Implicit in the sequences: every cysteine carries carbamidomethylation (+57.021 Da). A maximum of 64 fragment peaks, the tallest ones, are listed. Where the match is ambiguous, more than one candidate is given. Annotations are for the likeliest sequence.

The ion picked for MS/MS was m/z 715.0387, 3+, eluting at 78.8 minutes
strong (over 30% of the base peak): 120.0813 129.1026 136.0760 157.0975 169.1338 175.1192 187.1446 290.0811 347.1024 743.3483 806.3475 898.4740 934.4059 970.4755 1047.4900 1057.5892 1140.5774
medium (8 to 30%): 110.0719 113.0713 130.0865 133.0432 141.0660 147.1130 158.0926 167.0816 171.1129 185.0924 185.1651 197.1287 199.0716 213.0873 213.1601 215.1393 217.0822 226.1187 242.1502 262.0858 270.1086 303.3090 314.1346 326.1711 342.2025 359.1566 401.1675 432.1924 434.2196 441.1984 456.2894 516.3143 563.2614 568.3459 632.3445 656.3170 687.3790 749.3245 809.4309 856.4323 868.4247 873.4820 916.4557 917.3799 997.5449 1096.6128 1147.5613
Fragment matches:
* 175.12 = y1 +R
* 434.22 = y3 +MQ
* 563.26 = y4 +E
* 749.32 = y6 +GE
* 806.35 = y7 +G
* 934.41 = y8 +Q
* 1047.49 = y9 +L
* 898.47 = b10
* 997.54 = b11 +V
* 1096.61 = b12 +V
* 158.09 = y1-NH3
* 917.38 = y8-NH3
* 226.12 = b2-NH3
* 113.07 = b2-H2O²⁺
* 809.43 = b9-H2O
Top candidate: KNGAVQAASAVVLQGGEEMQR
Estimated confidence: fairly high
Modifications: none | Chemical formula: C88H151N29O31S | Explained intensity: 27% | Cleavages seen: 9 of 20 | Protein's organism: Mus musculus | Measured neutral mass: 2142.094 Da | Stretches of unproven order: K1-A10, G16-E17, M19-Q20

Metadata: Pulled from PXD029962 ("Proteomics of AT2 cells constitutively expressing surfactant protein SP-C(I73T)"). Material from Mus musculus was analysed. Sample conditions: strain: C57BL/6J; material: isolated lung alveolar type 2 cells; genotype: Sftpc I73T knock-in with Emc3 deletion in AT2 cells (I73T/CreERT;Emc3 flox/flox). Protease for the digest: trypsin. Recorded with HCD fragmentation (instrument: Q Exactive HF).